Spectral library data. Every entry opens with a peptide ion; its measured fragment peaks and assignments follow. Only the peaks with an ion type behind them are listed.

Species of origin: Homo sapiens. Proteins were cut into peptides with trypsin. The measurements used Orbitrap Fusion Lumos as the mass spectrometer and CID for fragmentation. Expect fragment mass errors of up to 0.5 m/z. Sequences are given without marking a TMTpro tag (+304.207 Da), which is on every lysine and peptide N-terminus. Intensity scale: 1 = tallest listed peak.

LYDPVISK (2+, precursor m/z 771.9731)
390.1 ... 0.028 <a1>
418.2 ... 0.121 <b1>
451.2 ... 0.076 <y1>
538.3 ... 0.163 <y2>
539.1 ... 0.012 <y2 M+1>
581.3 ... 0.087 <b2>
651.4 ... 0.095 <y3>
696.3 ... 0.875 <b3>
697.4 ... 0.067 <b3 M+1>
762.9 ... 0.090 <precursor-18(2+)>
847.5 ... 1.000 <y5>
892.4 ... 0.081 <b5>
962.4 ... 0.086 <y6>
963.6 ... 0.011 <y6 M+1>
1005.5 ... 0.124 <b6>
1092.5 ... 0.053 <b7>
1125.6 ... 0.155 <y7>
ID confidence: 99%

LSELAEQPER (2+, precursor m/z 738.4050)
384.1 ... 0.170 <y3-17>
390.2 ... 0.118 <a1>
401.1 ... 0.123 <y3>
402.1 ... 0.023 <y3 M+1>
418.2 ... 0.342 <b1>
505.2 ... 0.068 <b2>
511.1 ... 0.155 <y4-18>
512.1 ... 0.183 <y4-17>
529.2 ... 0.855 <y4>
530.2 ... 0.059 <y4 M+1>
634.3 ... 0.359 <b3>
658.2 ... 0.076 <y5>
747.4 ... 0.193 <b4>
818.3 ... 0.246 <b5>
842.5 ... 0.355 <y7>
919.4 ... 0.042 <a6>
947.5 ... 1.000 <b6>
971.4 ... 0.106 <y8>
1058.4 ... 0.714 <y9>
1075.5 ... 0.487 <b7>
1076.6 ... 0.025 <b7 M+1>
1301.5 ... 0.204 <b9>
ID confidence: 99%